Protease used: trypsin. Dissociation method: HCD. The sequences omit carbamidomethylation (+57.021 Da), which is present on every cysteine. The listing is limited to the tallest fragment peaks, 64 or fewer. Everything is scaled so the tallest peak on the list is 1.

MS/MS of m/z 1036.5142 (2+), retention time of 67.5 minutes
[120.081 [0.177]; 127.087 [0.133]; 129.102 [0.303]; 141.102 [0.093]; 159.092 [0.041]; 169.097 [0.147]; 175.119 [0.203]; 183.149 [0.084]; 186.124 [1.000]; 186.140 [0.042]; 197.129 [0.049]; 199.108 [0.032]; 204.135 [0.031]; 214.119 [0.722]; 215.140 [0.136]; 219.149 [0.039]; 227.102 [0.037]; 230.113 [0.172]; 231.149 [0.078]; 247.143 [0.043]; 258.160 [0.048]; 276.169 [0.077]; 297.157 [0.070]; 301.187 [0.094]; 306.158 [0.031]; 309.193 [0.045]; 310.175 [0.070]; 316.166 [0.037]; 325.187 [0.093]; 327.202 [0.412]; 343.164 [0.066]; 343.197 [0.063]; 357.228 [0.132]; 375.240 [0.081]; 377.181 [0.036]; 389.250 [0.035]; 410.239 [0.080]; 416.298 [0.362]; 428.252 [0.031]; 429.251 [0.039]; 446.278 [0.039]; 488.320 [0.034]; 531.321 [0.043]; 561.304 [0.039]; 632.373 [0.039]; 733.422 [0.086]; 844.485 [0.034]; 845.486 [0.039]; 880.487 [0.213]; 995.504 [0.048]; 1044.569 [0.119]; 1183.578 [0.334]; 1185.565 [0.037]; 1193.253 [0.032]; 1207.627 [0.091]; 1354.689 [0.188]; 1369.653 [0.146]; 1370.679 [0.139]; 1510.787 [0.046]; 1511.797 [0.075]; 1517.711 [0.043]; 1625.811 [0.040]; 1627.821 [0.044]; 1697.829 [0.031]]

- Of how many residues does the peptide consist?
  The peptide is 17 residues long.

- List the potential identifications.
  NVLTQFWGMDFTTDKLR
P(correct): 0.99
Competing matches: none

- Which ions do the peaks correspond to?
  y1	175.119
y3	416.298
y4	531.321
y5	632.373
y6	733.422
y7	880.487
y10	1183.578
y11	1369.653
b2	214.119
b3	327.202
b4	428.252
b3-H2O	309.193
b3-NH3	310.175
b4-H2O	410.239
a2	186.124
internal LT-H2O	197.129
internal LT	215.140
internal TQ	230.113
internal LTQ-H2O	325.187
internal LTQ	343.197
internal TQF	377.181
immonium F	120.081
immonium W	159.092

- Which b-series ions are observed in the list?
  b2, b3 and b4.

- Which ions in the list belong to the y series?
  y1, y3, y4, y5, y6, y7, y10 and y11.

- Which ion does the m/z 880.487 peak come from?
  The ion observed at m/z 880.487 is y7. It represents the last 7 residues (FTTDKLR), charge 1+.

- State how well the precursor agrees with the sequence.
  Since the calculated m/z is 1036.5171, the error works out to -2.8 ppm.